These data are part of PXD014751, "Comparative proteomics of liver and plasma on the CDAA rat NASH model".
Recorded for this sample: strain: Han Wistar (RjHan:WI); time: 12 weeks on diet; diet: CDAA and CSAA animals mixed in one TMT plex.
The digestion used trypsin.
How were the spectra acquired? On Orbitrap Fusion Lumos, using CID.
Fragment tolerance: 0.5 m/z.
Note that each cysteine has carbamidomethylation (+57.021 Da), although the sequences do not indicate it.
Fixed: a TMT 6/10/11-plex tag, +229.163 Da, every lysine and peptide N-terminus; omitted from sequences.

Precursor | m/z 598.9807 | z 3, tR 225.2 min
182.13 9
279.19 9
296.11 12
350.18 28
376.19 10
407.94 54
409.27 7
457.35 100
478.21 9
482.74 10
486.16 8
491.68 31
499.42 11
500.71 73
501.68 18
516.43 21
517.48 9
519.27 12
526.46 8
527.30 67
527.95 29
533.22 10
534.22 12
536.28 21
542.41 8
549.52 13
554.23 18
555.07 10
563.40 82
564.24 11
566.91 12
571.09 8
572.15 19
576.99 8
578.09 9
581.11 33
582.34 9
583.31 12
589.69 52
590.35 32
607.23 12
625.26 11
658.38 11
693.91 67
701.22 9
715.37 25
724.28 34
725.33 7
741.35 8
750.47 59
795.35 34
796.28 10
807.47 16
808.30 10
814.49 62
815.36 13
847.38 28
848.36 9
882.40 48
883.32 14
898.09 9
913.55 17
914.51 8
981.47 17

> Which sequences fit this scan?
- TVDIGVVSAEDALNY (99%)

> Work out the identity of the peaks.
ion	m/z
y1	182.13
y2	296.11
y3	409.27
y6	724.28
y7	795.35
y8	882.40
y9	981.47
b5	715.37
b6	814.49
b6^2	407.94
b7	913.55
b7^2	457.35
b8^2	500.71
b9^2	536.28
b12^2	693.91
b13^2	750.47
b14^2	807.47
b13-H2O^2	741.35
b3-H2O or b9-H2O^2	527.30
b4 or b11^2	658.38
y6 iso1	725.33
y7 iso1	796.28
b6 iso1	815.36
y8 iso1	883.32
b7 iso1	914.51